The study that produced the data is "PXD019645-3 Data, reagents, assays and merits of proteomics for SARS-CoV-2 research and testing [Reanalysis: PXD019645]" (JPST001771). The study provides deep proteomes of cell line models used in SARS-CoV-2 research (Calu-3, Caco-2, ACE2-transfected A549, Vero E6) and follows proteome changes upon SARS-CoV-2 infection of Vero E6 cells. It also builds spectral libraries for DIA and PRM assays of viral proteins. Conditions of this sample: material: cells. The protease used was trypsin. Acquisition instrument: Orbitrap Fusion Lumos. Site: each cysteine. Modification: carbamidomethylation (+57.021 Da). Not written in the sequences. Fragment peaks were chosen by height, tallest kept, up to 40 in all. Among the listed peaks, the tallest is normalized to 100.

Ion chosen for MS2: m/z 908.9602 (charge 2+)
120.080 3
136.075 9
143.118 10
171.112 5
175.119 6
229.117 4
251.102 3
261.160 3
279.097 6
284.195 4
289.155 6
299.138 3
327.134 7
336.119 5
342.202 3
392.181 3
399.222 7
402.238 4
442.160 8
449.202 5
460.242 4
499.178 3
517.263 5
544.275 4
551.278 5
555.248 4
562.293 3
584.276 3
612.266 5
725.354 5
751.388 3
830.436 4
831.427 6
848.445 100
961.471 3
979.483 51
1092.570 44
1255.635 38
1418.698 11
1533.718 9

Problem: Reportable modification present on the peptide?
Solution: Modifications to report: none.

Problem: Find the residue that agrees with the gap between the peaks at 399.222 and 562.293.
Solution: Measured gap 163.071 versus residue mass 163.063: a match to tyrosine (Y).

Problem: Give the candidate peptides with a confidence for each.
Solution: GLIDYYLMPSLSTTSR
P(correct): 0.99

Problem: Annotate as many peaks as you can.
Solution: immonium Y = 136.075, a2 = 143.118, b2 = 171.112, y1 = 175.119, int ID = 229.117, int DY-CO = 251.102, int DY = 279.097, b3 = 284.195, int YY-CO = 299.138, int YY = 327.134, int LID = 342.202, int IDY = 392.181, b4 = 399.222, int DYY = 442.160, b5-H2O = 544.275, y5 = 551.278, b5 = 562.293, b6 = 725.354, y7 = 751.388, y8-H2O = 830.436, y8-NH3 = 831.427, y8 = 848.445, y9-H2O = 961.471, y9 = 979.483, y10 = 1092.570, y11 = 1255.635, y12 = 1418.698, y13 = 1533.718